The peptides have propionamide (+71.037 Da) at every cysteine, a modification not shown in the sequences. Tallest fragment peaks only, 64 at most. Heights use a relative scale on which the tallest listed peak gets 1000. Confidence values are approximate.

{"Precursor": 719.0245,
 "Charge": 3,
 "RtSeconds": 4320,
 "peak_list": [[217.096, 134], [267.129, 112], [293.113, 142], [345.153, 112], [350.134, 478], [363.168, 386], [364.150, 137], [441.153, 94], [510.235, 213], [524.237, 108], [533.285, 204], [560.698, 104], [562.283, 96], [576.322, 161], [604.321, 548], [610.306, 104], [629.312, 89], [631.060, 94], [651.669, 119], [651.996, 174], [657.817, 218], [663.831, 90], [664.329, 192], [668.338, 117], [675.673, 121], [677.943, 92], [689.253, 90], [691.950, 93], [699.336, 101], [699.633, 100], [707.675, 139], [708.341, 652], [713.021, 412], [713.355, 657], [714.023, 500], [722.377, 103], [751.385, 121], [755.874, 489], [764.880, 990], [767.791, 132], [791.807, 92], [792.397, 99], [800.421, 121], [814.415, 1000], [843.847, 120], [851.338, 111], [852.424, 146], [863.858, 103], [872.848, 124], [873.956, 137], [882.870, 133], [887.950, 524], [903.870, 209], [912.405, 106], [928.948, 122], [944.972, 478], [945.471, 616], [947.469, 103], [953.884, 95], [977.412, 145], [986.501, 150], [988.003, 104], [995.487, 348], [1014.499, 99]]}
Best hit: NAPLHAPPSEHYTIVFNTF
Estimated probability: 99%
Mods: none; Calculated monoisotopic mass: 2154.0534 Da; Precursor error: -0.8 ppm; Organism: Homo sapiens; Measured neutral mass: 2154.052 Da; Cleavage: one end was not made by the enzyme; Stretches of unproven order: N1-H5, P7-E10, H11-Y12
Peak labels: {"363.168": "y3-H2O", "364.150": "y3-NH3", "510.235": "y4-H2O", "533.285": "b5", "562.283": "y9-H2O^2", "576.322": "a6", "604.321": "b6", "657.817": "b12^2", "699.336": "b13-H2O^2", "708.341": "b13^2", "713.021": "prec-H2O^3", "713.355": "prec-NH3^3", "755.874": "b14-H2O^2", "764.880": "b14^2", "814.415": "b15^2", "887.950": "b16^2", "944.972": "b17^2", "945.471": "b17^2 iso1", "986.501": "y8-H2O", "995.487": "b18^2", "1014.499": "b10"}

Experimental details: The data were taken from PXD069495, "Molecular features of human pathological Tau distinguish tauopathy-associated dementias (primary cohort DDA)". The sample is from Homo sapiens. Enzyme used for proteolysis: trypsin. Instrument for these spectra: timsTOF Pro.